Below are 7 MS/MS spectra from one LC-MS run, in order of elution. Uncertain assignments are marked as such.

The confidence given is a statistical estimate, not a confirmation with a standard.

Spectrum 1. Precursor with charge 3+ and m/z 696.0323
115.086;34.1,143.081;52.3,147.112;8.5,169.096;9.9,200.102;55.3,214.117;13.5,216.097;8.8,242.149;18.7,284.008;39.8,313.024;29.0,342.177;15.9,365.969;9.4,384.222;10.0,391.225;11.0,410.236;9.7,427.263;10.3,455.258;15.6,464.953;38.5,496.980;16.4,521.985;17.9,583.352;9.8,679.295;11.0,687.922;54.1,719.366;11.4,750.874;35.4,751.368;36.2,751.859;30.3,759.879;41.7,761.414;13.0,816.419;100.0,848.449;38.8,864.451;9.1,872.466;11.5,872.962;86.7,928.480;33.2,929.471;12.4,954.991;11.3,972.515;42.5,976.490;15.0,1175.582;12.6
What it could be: {"AAAQLLQSQAQQSGAQ[+0.9840]QTKK": 0.55, "AAAQLLQSQAQQSGAQQ[+0.9840]TKK": 0.45}
Peak labels (first sequence): 147.112 (y1), 761.414 (y7), 848.449 (y8), 976.490 (y9), 1175.582 (y11), 759.879 (y14(2+)), 816.419 (y15(2+)), 872.962 (y16(2+)), 972.515 (y18(2+)), 143.081 (b2), 214.117 (b3), 342.177 (b4), 455.258 (b5), 750.874 (y14-18(2+)), 751.368 (y14-17(2+)), 864.451 (y16-17(2+)), 928.480 (y17-17(2+)), 115.086 (a2), 427.263 (a5), 200.102 (AQ internal), 216.097 (QS internal), 242.149 (QL internal), 384.222 (AAQL internal)

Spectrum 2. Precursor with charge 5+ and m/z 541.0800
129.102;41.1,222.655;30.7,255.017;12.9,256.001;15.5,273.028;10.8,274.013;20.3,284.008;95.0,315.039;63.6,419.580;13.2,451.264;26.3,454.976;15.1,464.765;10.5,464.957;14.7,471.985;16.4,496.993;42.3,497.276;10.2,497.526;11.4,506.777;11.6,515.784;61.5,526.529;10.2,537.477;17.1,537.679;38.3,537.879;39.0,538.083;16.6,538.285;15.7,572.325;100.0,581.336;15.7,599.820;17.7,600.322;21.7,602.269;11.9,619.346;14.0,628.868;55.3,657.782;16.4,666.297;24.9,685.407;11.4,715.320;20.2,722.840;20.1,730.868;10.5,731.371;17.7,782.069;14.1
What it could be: {"KVENEDMNKDQ[+0.9840]ILLEKEAELRR": 0.35, "KVENEDMN[+0.9840]KDQILLEKEAELRR": 0.25, "KVENEDMNKDQILLEKEAELRR as its M+1 isotope": 0.25}
Peak labels (first sequence): 222.655 (y3(2+)), 451.264 (y7(2+)), 515.784 (y8(2+)), 572.325 (y9(2+)), 628.868 (y10(2+)), 419.580 (y10(3+)), 685.407 (y11(2+)), 581.336 (y14(3+)), 619.346 (y15(3+)), 715.320 (b6), 602.269 (b10(2+)), 506.777 (y8-18(2+)), 657.782 (b11-18(2+)), 537.477 (prec-18(5+)), 537.679 (prec-17(5+)), 537.879 (prec-17(5+)+i), 538.083 (prec-17(5+)+2i), 538.285 (prec-17(5+)+3i)

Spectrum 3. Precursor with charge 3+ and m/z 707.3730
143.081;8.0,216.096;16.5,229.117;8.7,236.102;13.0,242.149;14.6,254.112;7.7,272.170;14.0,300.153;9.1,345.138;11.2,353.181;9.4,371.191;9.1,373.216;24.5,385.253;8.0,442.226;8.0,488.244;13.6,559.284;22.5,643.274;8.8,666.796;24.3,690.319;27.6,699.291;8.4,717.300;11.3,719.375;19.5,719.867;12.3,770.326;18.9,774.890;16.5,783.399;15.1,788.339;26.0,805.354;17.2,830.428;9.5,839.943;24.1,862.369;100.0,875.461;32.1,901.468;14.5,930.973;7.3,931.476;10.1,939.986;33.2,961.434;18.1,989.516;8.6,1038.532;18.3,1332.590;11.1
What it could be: {"AAVEALQSQALHATSQQ[+0.9840]PLR": 0.50, "AAVEALQSQALHATSQ[+0.9840]QPLR": 0.50}
Peak labels (first sequence): 385.253 (y3), 830.428 (y7), 901.468 (y8), 1038.532 (y9), 719.375 (y13(2+)), 783.399 (y14(2+)), 839.943 (y15(2+)), 875.461 (y16(2+)), 939.986 (y17(2+)), 989.516 (y18(2+)), 143.081 (b2), 242.149 (b3), 371.191 (b4), 442.226 (b5), 774.890 (y14-17(2+)), 930.973 (y17-18(2+)), 931.476 (y17-17(2+)), 353.181 (b4-18), 300.153 (AVE internal), 345.138 (SQQ[+0.9840] internal)

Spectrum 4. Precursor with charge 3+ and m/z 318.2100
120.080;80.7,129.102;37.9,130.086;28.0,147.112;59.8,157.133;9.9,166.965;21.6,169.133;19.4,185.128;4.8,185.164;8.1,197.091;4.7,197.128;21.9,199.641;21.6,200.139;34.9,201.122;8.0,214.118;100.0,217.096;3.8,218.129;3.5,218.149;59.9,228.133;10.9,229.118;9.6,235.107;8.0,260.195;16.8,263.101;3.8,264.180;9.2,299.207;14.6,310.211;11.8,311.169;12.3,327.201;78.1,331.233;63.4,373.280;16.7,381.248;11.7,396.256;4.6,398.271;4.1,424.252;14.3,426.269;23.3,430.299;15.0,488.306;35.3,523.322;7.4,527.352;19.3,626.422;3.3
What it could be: {"VNIVPVIAK": 0.99}
Precursor error: -3.7 ppm; Intensity explained: 73%; Stretches of unproven order: V1-N2
Peak labels: 147.112 (y1), 218.149 (y2), 331.233 (y3), 430.299 (y4), 527.352 (y5), 264.180 (y5(2+)), 626.422 (y6), 214.118 (b2), 327.201 (b3), 426.269 (b4), 523.322 (b5), 129.102 (y1-18), 130.086 (y1-17), 200.139 (y2-18), 201.122 (y2-17), 197.091 (b2-17), 299.207 (a3), 157.133 (IA-28 internal), 169.133 (VP-28 internal), 185.128 (IA internal), 197.128 (VP internal), 228.133 (NI internal), 310.211 (IVP internal), 381.248 (PVIA internal), 424.252 (NIVP internal)

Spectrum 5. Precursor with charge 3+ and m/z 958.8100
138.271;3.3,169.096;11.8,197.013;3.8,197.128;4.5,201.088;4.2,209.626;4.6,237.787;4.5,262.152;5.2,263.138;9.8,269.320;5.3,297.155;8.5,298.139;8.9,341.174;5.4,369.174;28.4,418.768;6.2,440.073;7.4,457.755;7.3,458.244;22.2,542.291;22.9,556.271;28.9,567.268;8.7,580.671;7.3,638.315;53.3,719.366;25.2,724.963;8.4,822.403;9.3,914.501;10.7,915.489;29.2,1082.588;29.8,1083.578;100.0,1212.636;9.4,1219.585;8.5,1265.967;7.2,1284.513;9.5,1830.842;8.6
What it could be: {"PAEAPTAPSPAQTLENSEPAPVSQLQ[+0.9840]SR": 0.50, "PAEAPTAPSPAQTLENSEPAPVSQ[+0.9840]LQSR": 0.35}
Peak labels (first sequence): 262.152 (y2), 719.366 (y6), 915.489 (y8), 458.244 (y8(2+)), 1083.578 (y10), 542.291 (y10(2+)), 1212.636 (y11), 169.096 (b2), 298.139 (b3), 369.174 (b4), 567.268 (b6), 638.315 (b7), 822.403 (b9), 1219.585 (b13), 197.128 (PV internal), 201.088 (AE internal), 297.155 (PAQ internal)

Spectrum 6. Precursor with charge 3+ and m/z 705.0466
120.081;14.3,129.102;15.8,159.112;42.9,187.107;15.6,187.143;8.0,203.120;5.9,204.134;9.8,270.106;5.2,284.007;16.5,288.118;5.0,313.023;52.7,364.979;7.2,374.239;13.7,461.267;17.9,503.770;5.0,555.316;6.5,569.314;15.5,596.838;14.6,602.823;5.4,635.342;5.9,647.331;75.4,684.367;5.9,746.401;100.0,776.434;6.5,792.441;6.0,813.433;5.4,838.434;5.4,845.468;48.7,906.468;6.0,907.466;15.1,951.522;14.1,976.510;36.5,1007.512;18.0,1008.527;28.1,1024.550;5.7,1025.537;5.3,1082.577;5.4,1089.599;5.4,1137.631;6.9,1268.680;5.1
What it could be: {"SVKKGFEFTLMVVGESGLGK": 0.99}
Precursor error: -5.2 ppm; Intensity explained: 68%; Stretches of unproven order: S1-V2, K3-E7, F8-T9, G14-E15, G19-K20
Peak labels: 204.134 (y2), 159.112 (y3(2+)), 374.239 (y4), 461.267 (y5), 647.331 (y7), 746.401 (y8), 845.468 (y9), 976.510 (y10), 1089.599 (y11), 187.107 (b2), 776.434 (b7), 1024.550 (b9), 1137.631 (b10), 569.314 (b10(2+)), 1268.680 (b11), 684.367 (b12(2+)), 129.102 (y1-18), 906.468 (b8-17), 1007.512 (b9-17), 503.770 (b9-18(2+)), 120.081 (F immonium)

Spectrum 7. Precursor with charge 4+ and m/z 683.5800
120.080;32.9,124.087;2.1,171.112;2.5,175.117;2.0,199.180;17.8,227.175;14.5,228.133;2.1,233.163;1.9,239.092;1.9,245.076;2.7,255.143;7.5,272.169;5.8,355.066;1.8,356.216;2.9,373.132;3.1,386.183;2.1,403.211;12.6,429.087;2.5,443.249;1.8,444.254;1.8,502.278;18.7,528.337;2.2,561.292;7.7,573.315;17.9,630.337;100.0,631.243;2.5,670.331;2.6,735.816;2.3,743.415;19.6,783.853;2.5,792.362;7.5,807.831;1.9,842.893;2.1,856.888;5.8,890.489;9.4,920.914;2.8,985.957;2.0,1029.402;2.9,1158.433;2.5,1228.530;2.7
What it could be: {"LLESLQENHFQEDEQFLGAVMPR as its M+1 isotope": 0.55, "LLESLQENHFQEDEQ[+0.9840]FLGAVMPR": 0.30}
Peak labels (first sequence): 175.117 (y1), 272.169 (y2), 403.211 (y3), 502.278 (y4), 573.315 (y5), 630.337 (y6), 743.415 (y7), 890.489 (y8), 227.175 (b2), 356.216 (b3), 443.249 (b4), 670.331 (b11(2+)), 792.362 (b13(2+)), 856.888 (b14(2+)), 920.914 (b15(2+)), 255.143 (y2-17), 386.183 (y3-17), 783.853 (b13-17(2+)), 199.180 (a2), 171.112 (LG internal), 228.133 (GAV internal), 245.076 (ED internal), 373.132 (QED internal), 120.080 (F immonium)

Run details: organism=Homo sapiens. Cleaved with trypsin. The fragments were produced by HCD.